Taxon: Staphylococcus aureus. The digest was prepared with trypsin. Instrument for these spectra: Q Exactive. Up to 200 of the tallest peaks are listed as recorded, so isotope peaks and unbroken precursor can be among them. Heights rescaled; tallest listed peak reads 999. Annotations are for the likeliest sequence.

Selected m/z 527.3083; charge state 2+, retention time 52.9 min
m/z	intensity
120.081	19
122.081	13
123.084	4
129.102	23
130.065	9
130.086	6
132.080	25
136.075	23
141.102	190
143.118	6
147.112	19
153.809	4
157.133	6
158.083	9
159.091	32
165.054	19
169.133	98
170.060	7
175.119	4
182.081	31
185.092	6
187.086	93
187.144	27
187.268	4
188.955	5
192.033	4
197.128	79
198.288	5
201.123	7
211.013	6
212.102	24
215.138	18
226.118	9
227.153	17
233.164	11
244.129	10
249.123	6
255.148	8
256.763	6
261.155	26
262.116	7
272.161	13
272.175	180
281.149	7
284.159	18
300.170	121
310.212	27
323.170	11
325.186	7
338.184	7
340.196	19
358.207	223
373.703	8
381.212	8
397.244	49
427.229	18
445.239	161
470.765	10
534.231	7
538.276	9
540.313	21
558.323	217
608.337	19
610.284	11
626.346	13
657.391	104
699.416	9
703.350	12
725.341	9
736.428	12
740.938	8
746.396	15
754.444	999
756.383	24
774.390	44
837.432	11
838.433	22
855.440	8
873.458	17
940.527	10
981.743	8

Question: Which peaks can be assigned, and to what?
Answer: y1-H2O at 129.10, y1-NH3 at 130.09, y1 at 147.11, imm(W) at 159.09, internal PV-CO at 169.13, internal SP at 185.09, internal PV at 197.13, internal IS at 201.12, internal PN at 212.10, y2-NH3 at 244.13, y2 at 261.16, a2 at 272.18, b2 at 300.17, internal PVI at 310.21, y3-H2O at 340.20, y3 at 358.21, internal PVIS at 397.24, y4-H2O at 427.23, y4 at 445.24, y8++ at 470.77, y5-H2O at 540.31, y5 at 558.32, internal PVISPN at 608.34, y6 at 657.39, y7-H2O at 736.43, y7 at 754.44, y8 at 940.53

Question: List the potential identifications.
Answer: LWPVISPNK
Conf.: 99%

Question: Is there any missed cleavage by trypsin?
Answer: No.